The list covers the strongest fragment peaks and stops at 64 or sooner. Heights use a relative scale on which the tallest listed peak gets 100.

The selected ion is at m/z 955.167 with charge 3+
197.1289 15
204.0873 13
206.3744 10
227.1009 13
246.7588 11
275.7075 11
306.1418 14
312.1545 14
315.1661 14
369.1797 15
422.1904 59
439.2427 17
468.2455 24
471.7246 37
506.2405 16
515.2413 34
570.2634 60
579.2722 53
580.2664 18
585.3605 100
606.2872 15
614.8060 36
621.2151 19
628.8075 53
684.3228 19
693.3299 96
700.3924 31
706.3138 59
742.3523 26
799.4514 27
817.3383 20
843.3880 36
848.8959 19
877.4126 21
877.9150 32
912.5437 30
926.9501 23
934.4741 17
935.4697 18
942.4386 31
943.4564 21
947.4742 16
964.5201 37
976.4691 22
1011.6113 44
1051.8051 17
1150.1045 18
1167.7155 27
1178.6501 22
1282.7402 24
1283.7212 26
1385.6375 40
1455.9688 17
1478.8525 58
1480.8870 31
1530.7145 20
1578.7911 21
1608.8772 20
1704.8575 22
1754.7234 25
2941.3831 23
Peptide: [Carbamidomethyl]-RDYVDHVSQVEPVDGVVLVDPELVK (30%) / RDYVD[Carbamidomethyl]HVSQVEPVDGVVLVDPELVK (15%) / RD[Carbamidomethyl]YVDHVSQVEPVDGVVLVDPELVK (15%) / another sequence or form (40%)
The site of the modification is ambiguous.
Labelled peaks (best match):
  197.1289 PV internal
  227.1009 EP internal
  312.1545 PVD internal
  315.1661 VSQ internal
  369.1797 PVDG internal
  422.1904 b_6 2+
  468.2455 PVDGV internal
  471.7246 b_7 2+
  506.2405 b_8-H2O 2+
  515.2413 b_8 2+
  570.2634 b_9-H2O 2+
  579.2722 b_9 2+
  585.3605 y_5
  628.8075 b_10 2+
  684.3228 b_11-H2O 2+
  693.3299 b_11 2+
  700.3924 y_6
  706.3138 b_5
  799.4514 y_7
  843.3880 b_6
  848.8959 b_14 2+
  877.4126 b_15 2+
  877.9150 b_15 2+ M+1
  912.5437 y_8
  926.9501 b_16 2+
  942.4386 b_7
  976.4691 b_17 2+
  1011.6113 y_9
  1167.7155 y_11
  1282.7402 y_12
  1385.6375 b_11
  1478.8525 y_14

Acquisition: Taxonomy: Mus musculus. The sample: material: retina; genotype: wild type; health: healthy; time: postnatal day 38; setting: dark rearing to postnatal day 28, then cyclic light rearing for 9 days; sex: female. For digestion, trypsin was used. Peptides were fragmented with HCD and the spectra were recorded on Q Exactive.